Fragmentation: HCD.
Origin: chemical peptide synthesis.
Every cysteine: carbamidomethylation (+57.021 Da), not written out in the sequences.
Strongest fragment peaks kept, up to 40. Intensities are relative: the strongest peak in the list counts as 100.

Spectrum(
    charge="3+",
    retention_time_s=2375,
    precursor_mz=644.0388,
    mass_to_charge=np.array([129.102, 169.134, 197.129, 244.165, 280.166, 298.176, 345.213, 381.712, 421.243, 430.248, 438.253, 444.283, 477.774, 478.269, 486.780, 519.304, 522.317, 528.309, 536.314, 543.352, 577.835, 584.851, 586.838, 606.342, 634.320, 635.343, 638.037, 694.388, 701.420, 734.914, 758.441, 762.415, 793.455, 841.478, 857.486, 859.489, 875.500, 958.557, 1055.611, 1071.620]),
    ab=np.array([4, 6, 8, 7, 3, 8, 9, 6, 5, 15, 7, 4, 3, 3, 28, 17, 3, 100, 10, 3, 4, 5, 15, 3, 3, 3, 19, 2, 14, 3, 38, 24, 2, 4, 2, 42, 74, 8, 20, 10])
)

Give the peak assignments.
y2 +PK 244.17 | y3 +T 345.21 | y4 +V 444.28 | y5 +V 543.35 | y7 +GT 701.42 | y8 +G 758.44 | y9 +T 859.49 | y9^2 430.25 | y10 +V 958.56 | y11 +P 1055.61 | y11^2 528.31 | y12^2 +L 584.85 | b7 762.42 | b7^2 381.71 | b8 +L 875.50 | b8^2 438.25 | b9^2 +P 486.78 | b10 +V 1071.62 | b10^2 536.31 | b11^2 +T 586.84 | b14^2 +GGT 694.39 | b16^2 +VV 793.46 | y1-H2O 129.10 | y9-H2O 841.48 | y9-H2O^2 421.24 | y11-H2O^2 519.30 | b8-H2O 857.49 | b9-H2O^2 477.77 | b9-NH3^2 478.27 | b11-H2O^2 577.84 | b12-H2O^2 606.34 | b13-NH3^2 635.34 | b15-H2O^2 734.91 | parent-H2O^3 638.04 | int. PV-CO 169.13 | int. PV 197.13 | int. PVT-H2O 280.17 | int. PVT 298.18

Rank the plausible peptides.
KLSQSFALPVTGGTVVTPK
P(correct): 0.99

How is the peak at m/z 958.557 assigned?
The ion y10 gives the peak at m/z 958.557; it corresponds to the last 10 residues (VTGGTVVTPK), charge 1+.

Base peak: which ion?
At m/z 528.309 the ion is y11^2, which denotes the last 11 residues (PVTGGTVVTPK), charge 2+.